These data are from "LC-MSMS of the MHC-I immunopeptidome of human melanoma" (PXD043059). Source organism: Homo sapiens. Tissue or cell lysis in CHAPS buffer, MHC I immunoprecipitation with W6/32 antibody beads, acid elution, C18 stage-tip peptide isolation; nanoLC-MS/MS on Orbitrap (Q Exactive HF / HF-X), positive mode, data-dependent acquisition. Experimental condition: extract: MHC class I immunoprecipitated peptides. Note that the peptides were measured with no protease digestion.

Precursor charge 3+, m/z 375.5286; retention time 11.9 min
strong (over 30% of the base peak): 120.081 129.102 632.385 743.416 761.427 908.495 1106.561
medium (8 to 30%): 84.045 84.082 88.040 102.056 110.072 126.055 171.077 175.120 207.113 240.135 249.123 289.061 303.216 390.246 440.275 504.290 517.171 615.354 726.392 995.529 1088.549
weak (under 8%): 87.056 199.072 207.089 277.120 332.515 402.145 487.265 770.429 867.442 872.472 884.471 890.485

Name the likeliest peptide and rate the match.
ESFEKNSKR
Confidence: 0.99
Alternatives: -

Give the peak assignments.
175.120 y(1), 303.216 y(2), 390.246 y(3), 504.290 y(4), 632.385 y(5), 761.427 y(6), 908.495 y(7), 995.529 y(8), 332.515 y(8) 3+, 487.265 y(4)-NH3, 615.354 y(5)-NH3, 743.416 y(6)-H2O, 890.485 y(7)-H2O, 199.072 b(2)-H2O, 102.056 a(1), 249.123 int FE-CO, 277.120 int FE, 84.045 imm(E-H2O), 84.082 imm(K-NH3), 87.056 imm(N), 120.081 imm(F)